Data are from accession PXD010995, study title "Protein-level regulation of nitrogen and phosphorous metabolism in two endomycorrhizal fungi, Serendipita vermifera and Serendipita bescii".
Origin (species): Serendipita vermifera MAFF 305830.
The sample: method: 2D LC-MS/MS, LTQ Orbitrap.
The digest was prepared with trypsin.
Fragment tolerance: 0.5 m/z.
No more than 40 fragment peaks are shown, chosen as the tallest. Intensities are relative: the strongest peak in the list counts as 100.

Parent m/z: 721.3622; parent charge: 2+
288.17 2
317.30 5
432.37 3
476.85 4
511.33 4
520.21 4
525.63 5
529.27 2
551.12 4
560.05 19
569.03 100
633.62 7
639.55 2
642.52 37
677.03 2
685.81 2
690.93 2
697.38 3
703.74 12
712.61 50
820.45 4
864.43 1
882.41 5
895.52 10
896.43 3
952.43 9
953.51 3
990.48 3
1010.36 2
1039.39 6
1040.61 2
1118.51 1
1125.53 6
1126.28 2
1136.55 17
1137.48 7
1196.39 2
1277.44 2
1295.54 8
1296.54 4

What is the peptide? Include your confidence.
ASFPSGPTHQDAVK, 0.99

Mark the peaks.
569.03 (y11++), 712.61 (precursor-H2O++), 642.52 (y12++), 1136.55 (y11), 895.52 (y8), 952.43 (y9), 1295.54 (b13), 1137.48 (y11 iso1), 1125.53 (b11), 1039.39 (y10), 317.30 (y3), 882.41 (b9), 476.85 (y9++), 520.21 (y10++), 1296.54 (b13 iso1), 511.33 (y10-H2O++), 697.38 (y6), 896.43 (y8 iso1), 953.51 (y9 iso1), 432.37 (y4), 529.27 (b6-H2O), 685.81 (y13++), 1010.36 (b10), 288.17 (b3-H2O), 1118.51 (y11-H2O), 864.43 (b9-H2O)

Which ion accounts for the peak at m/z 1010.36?
For m/z 1010.36, the assignment is b10: the first 10 residues (ASFPSGPTHQ), charge 1+.

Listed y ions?
y3, y4, y6, y8, y9, y10, y11, y12 and y13.

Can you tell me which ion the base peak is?
m/z: 569.03 | Ion: y11++ | Description: the last 11 residues (PSGPTHQDAVK), charge 2+